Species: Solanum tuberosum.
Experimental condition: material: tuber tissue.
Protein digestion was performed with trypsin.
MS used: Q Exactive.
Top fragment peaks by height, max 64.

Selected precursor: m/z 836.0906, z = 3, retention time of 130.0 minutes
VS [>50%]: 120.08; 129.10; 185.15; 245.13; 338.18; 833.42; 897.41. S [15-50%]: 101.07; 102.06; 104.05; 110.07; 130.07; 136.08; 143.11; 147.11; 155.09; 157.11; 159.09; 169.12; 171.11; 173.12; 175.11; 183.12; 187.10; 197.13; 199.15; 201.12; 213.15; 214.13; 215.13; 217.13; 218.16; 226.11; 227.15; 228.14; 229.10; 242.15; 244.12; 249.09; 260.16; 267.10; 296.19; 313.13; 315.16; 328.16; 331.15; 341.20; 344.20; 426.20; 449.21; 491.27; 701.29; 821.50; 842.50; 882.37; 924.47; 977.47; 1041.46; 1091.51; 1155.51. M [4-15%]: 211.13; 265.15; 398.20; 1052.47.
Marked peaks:
104.05  immonium M
136.08  immonium Y
157.11  y1-H2O
338.18  y2
426.20  b4-H2O
449.21  y7++
701.29  y5
833.42  y7-CH4SO
897.41  y7
977.47  y9-CH4SO
1041.46  y9
1091.51  y10-CH4SO
1155.51  y10
Peptide matches: {"ENSLINNVQILLNGSPVTM[Oxidation]DYR": "60%"}